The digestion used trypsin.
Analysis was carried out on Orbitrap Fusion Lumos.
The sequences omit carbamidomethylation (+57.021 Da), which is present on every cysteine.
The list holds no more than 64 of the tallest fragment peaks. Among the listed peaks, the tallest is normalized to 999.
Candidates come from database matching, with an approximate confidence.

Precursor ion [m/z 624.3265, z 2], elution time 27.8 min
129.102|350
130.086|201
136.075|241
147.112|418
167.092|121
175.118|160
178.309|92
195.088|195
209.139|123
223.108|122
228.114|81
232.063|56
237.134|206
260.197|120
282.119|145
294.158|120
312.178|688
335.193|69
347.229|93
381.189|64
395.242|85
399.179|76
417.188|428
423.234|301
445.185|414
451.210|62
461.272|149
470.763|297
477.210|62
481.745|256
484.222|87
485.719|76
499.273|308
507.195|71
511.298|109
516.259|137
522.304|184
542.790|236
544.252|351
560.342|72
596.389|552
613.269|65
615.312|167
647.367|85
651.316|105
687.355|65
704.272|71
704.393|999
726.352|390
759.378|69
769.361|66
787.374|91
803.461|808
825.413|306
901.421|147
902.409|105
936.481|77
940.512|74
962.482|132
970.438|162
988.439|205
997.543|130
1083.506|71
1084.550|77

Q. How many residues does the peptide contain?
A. The peptide is 12 residues long.

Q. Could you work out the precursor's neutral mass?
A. The expression (m/z − 1.00728) × 2 evaluates to 1246.638 Da.

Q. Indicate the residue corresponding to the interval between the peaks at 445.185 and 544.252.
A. The gap comes to 99.067. The residue that fits is valine (V), residue mass 99.068.

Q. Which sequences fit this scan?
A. YSGHVGSVNSIK (99%)

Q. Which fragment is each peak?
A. 129.102: y1-H2O; 130.086: y1-NH3; 136.075: imm(Y); 147.112: y1; 167.092: internal GH-CO; 195.088: internal GH; 209.139: internal HV-CO; 223.108: a2; 237.134: internal HV; 260.197: y2; 282.119: internal SGH; 294.158: internal GHV; 347.229: y3; 381.189: internal SGHV; 417.188: a4; 445.185: b4; 451.210: b9++; 461.272: y4; 470.763: y9++; 485.719: b10-H2O++; 499.273: y10++; 516.259: a5; 542.790: y11++; 544.252: b5; 560.342: y5; 615.312: precursor-H2O++; 647.367: y6; 704.393: y7; 759.378: a8; 769.361: b8-H2O; 787.374: b8; 803.461: y8; 901.421: b9; 940.512: y9; 970.438: b10-H2O; 988.439: b10; 997.543: y10

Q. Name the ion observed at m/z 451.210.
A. The peak at m/z 451.210 is assigned to b9++, which represents the first 9 residues (YSGHVGSVN), charge 2+.

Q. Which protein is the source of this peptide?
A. WD repeat-containing protein 37 (WDR37, A0A6J2D2W1), residues 214 to 225.